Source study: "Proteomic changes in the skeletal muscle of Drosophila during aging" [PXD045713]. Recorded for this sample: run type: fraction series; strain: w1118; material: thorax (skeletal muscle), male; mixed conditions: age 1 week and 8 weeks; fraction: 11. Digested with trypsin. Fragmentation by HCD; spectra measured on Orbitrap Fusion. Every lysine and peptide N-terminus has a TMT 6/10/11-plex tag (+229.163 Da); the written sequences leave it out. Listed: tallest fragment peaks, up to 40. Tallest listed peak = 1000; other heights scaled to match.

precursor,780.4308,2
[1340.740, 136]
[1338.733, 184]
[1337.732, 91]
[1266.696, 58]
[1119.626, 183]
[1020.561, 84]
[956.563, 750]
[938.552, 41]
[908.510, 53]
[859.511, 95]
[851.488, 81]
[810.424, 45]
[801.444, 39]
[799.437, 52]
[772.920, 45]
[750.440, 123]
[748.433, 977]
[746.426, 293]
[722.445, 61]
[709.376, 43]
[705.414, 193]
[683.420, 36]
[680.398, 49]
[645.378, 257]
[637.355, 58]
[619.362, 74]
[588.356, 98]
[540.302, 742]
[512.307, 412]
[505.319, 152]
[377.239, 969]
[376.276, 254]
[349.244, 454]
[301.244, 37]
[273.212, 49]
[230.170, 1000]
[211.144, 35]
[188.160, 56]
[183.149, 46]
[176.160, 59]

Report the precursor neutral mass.
Evaluating 2 × (m/z − 1.00728) gives 1558.847 Da.

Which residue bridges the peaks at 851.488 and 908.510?
Subtraction gives 57.022, which matches the residue mass of glycine (G) (57.021).

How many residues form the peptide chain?
Residue count: 9.

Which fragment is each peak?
[(376.276, "y1"), (505.319, "y2"), (709.376, "y4"), (810.424, "y5"), (1020.561, "y7"), (377.239, "b1"), (540.302, "b2"), (637.355, "b3"), (750.440, "b4"), (851.488, "b5"), (908.510, "b6"), (588.356, "y3-CH4SO"), (645.378, "y4-CH4SO"), (746.426, "y5-CH4SO"), (859.511, "y6-CH4SO"), (956.563, "y7-CH4SO"), (1119.626, "y8-CH4SO"), (349.244, "a1"), (512.307, "a2"), (722.445, "a4"), (748.433, "prec-CH4SO(2+)"), (183.149, "int(PL-CO)"), (211.144, "int(PL)"), (230.170, "cleaved tag")]

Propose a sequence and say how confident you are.
FYPLTGM[+15.9949]EK
Est. probability: 99%

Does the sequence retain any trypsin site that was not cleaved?
Zero missed sites.

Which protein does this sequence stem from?
Arginine kinase 1 (Argk1, P48610), residues 167 to 175.